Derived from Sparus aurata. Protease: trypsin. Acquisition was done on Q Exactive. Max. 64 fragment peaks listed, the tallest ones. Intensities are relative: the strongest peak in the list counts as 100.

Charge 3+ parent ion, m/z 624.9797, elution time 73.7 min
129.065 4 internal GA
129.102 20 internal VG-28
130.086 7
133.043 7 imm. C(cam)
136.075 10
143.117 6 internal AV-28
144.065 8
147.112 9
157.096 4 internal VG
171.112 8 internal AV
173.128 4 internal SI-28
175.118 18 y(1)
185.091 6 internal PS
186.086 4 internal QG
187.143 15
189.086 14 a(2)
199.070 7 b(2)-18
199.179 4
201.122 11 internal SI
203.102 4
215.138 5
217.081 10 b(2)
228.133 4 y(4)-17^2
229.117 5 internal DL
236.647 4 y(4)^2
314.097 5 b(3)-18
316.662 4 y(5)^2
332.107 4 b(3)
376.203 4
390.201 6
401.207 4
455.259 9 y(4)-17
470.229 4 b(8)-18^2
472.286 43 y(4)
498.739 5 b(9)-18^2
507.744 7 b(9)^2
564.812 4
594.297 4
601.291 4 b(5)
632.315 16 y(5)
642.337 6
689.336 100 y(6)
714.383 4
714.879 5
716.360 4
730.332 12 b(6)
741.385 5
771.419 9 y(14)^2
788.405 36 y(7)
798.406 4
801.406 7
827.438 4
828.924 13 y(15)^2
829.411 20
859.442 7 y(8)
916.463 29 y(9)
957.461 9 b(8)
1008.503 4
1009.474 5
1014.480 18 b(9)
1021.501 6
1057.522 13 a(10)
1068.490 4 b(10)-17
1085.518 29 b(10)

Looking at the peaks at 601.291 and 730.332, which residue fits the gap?
Gap 129.041: glutamate (E), residue mass 129.043.

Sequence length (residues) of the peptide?
Residues: 17.

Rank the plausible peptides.
DTDLREVQGAVGC(+57.02)PSIR [secure, 99%]